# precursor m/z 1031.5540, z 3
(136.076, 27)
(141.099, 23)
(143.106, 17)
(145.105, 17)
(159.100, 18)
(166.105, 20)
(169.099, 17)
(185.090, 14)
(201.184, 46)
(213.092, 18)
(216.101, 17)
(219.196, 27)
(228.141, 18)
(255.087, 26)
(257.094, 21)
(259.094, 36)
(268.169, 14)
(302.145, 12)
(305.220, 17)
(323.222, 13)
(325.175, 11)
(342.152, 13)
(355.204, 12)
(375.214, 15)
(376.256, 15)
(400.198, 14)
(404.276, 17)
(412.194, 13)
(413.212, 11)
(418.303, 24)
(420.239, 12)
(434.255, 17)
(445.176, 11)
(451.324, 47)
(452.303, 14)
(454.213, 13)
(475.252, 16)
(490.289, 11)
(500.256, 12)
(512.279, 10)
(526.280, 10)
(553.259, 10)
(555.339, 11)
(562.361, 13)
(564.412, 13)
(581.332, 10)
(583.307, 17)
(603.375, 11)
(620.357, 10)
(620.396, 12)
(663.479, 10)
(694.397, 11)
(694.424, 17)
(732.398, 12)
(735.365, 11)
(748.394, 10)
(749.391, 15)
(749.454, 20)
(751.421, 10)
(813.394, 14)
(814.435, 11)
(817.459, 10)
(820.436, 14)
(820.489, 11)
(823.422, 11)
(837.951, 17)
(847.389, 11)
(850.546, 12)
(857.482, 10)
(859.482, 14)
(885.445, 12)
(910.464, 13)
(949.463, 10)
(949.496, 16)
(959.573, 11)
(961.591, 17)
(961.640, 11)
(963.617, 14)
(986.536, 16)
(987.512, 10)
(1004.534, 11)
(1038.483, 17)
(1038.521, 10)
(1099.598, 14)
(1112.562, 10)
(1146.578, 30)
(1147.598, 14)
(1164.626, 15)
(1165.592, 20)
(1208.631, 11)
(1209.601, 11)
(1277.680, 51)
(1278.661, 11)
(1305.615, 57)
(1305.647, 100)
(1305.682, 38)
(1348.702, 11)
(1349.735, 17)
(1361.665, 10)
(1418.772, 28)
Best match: [+304.2054]-LMAEAETNLAINVLPGLSESFEVQGR, highly likely, 90%
Elemental formula: C128[13C]7H222N35[15N]O44S | Monoisotopic mass: 3091.6167 Da | Precursor mass error: +7.6 ppm | Intensity explained: 15% | Backbone bonds with an ion: 7 of 25 | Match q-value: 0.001 | Measured neutral mass: 3091.640 Da
Interpreted peaks:
  418.303 b1
  735.365 y6
  949.496 b6
  1038.483 y9
  1146.578 b8-H2O
  1277.680 b9
  1305.647 y12
  1348.702 b10

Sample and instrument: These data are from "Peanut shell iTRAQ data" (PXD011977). Origin (species): Arachis hypogaea. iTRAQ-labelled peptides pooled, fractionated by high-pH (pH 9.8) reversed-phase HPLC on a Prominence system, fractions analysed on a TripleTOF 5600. Digested with trypsin. The experiment used TripleTOF 5600 as its mass spectrometer.